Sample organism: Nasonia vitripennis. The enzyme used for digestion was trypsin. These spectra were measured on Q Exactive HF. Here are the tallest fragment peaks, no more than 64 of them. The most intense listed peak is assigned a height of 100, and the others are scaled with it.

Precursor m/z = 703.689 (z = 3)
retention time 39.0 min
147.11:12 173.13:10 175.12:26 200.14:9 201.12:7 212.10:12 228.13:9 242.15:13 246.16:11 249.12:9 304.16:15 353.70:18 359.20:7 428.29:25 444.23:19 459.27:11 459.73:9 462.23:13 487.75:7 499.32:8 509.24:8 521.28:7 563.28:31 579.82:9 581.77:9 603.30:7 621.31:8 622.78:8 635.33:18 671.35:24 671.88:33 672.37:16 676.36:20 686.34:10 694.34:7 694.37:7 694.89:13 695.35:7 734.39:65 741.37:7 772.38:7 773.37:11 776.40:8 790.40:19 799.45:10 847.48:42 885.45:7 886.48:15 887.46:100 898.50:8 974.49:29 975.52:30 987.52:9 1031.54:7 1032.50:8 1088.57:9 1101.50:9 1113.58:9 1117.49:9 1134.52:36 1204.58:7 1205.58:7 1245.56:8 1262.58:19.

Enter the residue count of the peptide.
It has 19 residues.

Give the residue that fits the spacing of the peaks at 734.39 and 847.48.
Here the gap is 113.09, a match for leucine or isoleucine (L/I) with its residue mass of 113.08.

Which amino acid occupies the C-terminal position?
R, arginine.

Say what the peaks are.
y1 +R at 175.12, y2 +A at 246.16, y4 +SE at 462.23, y5 +T at 563.28, y6 +L at 676.36, y7 +N at 790.40, y8 +P at 887.46, y8++ at 444.23, y9 +S at 974.49, y9++ at 487.75, y10 +C(+57.02) at 1134.52, y11 +Q at 1262.58, b5 at 521.28, b6 +N at 635.33, b7 +V at 734.39, b8 +I at 847.48, y7-NH3 at 773.37, y10-NH3 at 1117.49, y11-NH3 at 1245.56, y11-H2O++ at 622.78, b11-H2O at 1204.58, b11-NH3 at 1205.58, b11-NH3++ at 603.30, internal NL-CO at 200.14, internal PN at 212.10, internal NL at 228.13, internal IQ at 242.15

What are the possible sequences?
LAAHQNVIQC(+57.02)SPNLTSEAR
How sure: almost certain, 99%

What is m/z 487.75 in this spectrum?
Peak at m/z 487.75, assigned y9++: the last 9 residues (SPNLTSEAR), charge 2+.

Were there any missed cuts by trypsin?
No, none.